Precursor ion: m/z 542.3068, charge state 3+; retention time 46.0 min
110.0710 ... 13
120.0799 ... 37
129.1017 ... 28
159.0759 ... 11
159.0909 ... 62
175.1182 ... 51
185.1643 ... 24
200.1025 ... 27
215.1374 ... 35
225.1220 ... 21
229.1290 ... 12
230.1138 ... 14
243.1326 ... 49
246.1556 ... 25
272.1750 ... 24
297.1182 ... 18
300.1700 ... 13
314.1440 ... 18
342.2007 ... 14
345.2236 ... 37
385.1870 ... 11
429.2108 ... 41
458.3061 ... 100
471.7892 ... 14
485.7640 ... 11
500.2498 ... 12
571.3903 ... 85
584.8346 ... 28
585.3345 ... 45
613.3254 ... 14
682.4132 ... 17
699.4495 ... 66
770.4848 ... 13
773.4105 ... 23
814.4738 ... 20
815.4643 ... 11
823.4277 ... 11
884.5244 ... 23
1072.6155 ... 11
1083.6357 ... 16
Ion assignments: 458.3061 y4; 571.3903 y5; 699.4495 y6; 159.0909 immonium W; 175.1182 y1; 243.1326 b2; 585.3345 a5; 429.2108 b3; 345.2236 y3; 215.1374 a2; 200.1025 internal-AQ; 246.1556 y2; 272.1750 internal-WI-CO; 884.5244 y8; 225.1220 b2-H2O; 314.1440 internal-AQN; 613.3254 b5; 300.1700 internal-WI; 770.4848 y7; 229.1290 y2-NH3; 500.2498 internal-EWIA
Top hit: IEWIAQNAQILVAR
How sure: high, 99%
Modified residues: none
Molecular formula: C74H121N21O20
Monoisotopic mass: 1623.9097 Da
Error: -6.8 ppm
Share of listed intensity explained: 70%
Backbone bonds with an ion: 11 of 13
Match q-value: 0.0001

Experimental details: The protease used was trypsin. MS/MS on Orbitrap Exploris 480, fragmentation by HCD.